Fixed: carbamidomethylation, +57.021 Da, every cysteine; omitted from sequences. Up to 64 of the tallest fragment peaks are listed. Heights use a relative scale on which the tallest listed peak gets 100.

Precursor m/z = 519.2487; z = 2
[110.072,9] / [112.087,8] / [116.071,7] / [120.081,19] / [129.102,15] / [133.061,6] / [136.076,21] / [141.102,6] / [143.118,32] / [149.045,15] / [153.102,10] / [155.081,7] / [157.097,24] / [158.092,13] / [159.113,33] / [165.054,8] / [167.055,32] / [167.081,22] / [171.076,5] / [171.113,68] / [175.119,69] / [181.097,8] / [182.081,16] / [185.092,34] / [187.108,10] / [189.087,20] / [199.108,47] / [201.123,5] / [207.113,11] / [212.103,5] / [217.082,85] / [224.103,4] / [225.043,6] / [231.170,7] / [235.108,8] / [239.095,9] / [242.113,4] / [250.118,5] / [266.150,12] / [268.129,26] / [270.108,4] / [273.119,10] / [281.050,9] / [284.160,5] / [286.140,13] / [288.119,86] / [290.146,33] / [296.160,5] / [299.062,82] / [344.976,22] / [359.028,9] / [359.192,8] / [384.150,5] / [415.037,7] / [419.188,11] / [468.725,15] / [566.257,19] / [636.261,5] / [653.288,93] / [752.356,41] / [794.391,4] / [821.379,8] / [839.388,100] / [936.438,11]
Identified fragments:
| m/z | ion |
|---|---|
| 839.39 | y(7) |
| 653.29 | y(5) |
| 175.12 | y(1) |
| 171.11 | a(2) |
| 199.11 | b(2) |
| 752.36 | y(6) |
| 185.09 | int(PS) |
| 290.15 | y(2) |
| 159.11 | int(SV-CO) |
| 268.13 | b(3)-H2O |
| 157.10 | int(PS-CO) |
| 167.08 | int(PS-H2O) |
| 566.26 | y(4) |
| 120.08 | immonium F |
| 468.73 | y(8) 2+ |
| 158.09 | y(1)-NH3 |
| 286.14 | b(3) |
| 266.15 | int(PSV-H2O) |
| 207.11 | int(SF-CO) |
| 936.44 | y(8) |
| 419.19 | y(3) |
| 187.11 | int(SV) |
| 273.12 | y(2)-NH3 |
| 112.09 | immonium R-NH3 |
| 181.10 | b(2)-H2O |
| 821.38 | y(7)-H2O |
| 235.11 | int(SF) |
| 636.26 | y(5)-NH3 |
| 284.16 | int(PSV) |
Best hit: TPSVSFEDR
Probability: 0.99
Molecular formula: C44H68N12O17
Calculated mass: 1036.4825 Da
Intensity explained: 57%
Cleavages seen: 8 of 8
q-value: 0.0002
Measured neutral mass: 1036.483 Da

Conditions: Origin (species): Synechococcus elongatus PCC 7942 = FACHB-805. The study examines how thylakoid membranes and photosynthetic complexes are formed in the cyanobacterium Synechococcus elongatus PCC 7942. Thylakoid biogenesis was modulated by light: cultures were grown 14 days under growth light or high light, then the high-light culture was moved to low light for 5 days. Thylakoid membrane proteomes were compared across these stages by label-free quantification. Experimental condition: strain: PCC 7942; material: isolated thylakoid membranes; genotype: wild type; medium: BG11; treatment: growth light (40 µmol photons m-2 s-1); time: 14 days. Proteins were cut into peptides with trypsin. These spectra were measured on Q Exactive.